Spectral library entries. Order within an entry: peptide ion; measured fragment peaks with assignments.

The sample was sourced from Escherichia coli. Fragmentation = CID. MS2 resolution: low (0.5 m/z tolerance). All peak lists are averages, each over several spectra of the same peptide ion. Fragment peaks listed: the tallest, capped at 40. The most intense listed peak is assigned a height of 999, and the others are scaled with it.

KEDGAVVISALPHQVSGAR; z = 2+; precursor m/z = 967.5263
501.30/38 b5 | 582.50/46 | 600.30/99 b6 | 617.40/48 y6 | 699.50/98 b7 |
754.50/39 y7 | 755.40/43 | 780.40/38 | 781.90/134 y16²⁺ | 784.40/42 a8 |
785.70/45 | 812.50/156 b8 | 813.40/78 b8 isotope | 851.50/999 y8 | 852.50/472 y8 isotope |
853.50/92 | 899.60/85 b9 | 901.80/40 | 903.60/84 y18²⁺ | 948.70/61 |
949.70/126 | 951.30/49 | 1035.60/178 y10 | 1036.60/92 y10 isotope | 1066.60/40 b11-NH3 |
1083.60/308 b11 | 1084.50/135 b11 isotope | 1122.60/550 y11 | 1123.50/276 y11 isotope | 1124.50/76 |
1235.60/378 y12 | 1236.60/267 y12 isotope | 1237.70/70 | 1334.80/263 y13 | 1335.70/163 y13 isotope |
1336.70/64 | 1433.60/52 | 1434.70/39 | 1544.90/45 | 1561.70/85
Confidence: near certain

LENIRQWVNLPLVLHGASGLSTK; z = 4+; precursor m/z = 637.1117
427.50/74 | 429.40/41 y9²⁺ | 456.80/86 | 470.70/56 | 471.50/35 |
506.50/145 | 511.60/114 | 512.10/90 | 513.10/40 | 520.50/214 b8²⁺ |
521.00/67 | 560.30/44 | 568.70/56 | 569.50/47 | 577.60/135 b9²⁺ |
592.20/44 | 620.10/83 | 620.60/36 | 625.30/100 | 626.30/81 |
628.40/44 | 693.10/136 y19³⁺ | 697.20/142 y14²⁺ | 720.50/109 y8 | 730.80/74 |
754.20/915 y15²⁺ | 755.10/220 | 760.10/37 | 763.10/109 | 763.80/55 |
768.80/999 y21³⁺ | 769.80/65 | 803.80/126 y16²⁺ | 811.70/112 y22³⁺ | 812.50/42 |
815.30/69 | 857.50/92 y9 | 940.50/38 b7 | 970.50/44 y10 | 1039.60/35 b8
Confidence: near certain

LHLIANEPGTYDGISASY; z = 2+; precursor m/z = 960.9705
427.20/90 y4 | 548.40/88 b5 | 662.30/120 b6 | 712.40/122 y7 | 747.70/119 |
761.70/75 | 774.40/110 b7-NH3 | 775.50/81 | 782.70/103 | 783.60/75 |
791.40/999 b7 | 792.40/293 b7 isotope | 809.60/130 | 818.20/350 | 826.90/208 |
827.50/211 | 853.10/156 | 860.60/133 | 861.80/306 | 862.60/111 |
870.70/412 b17²⁺ | 871.50/263 | 875.40/113 y8 | 907.40/119 | 932.40/80 |
934.00/140 | 1046.50/113 b10 | 1047.50/78 b10 isotope | 1112.50/151 y11-H2O | 1130.40/869 y11 |
1131.40/490 y11 isotope | 1209.50/173 b11 | 1210.50/157 b11 isotope | 1324.60/175 b12 | 1325.60/100 b12 isotope |
1373.40/98 y13 | 1444.60/121 y14 | 1494.60/628 b14 | 1495.60/480 b14 isotope | 1496.50/81
Confidence: near certain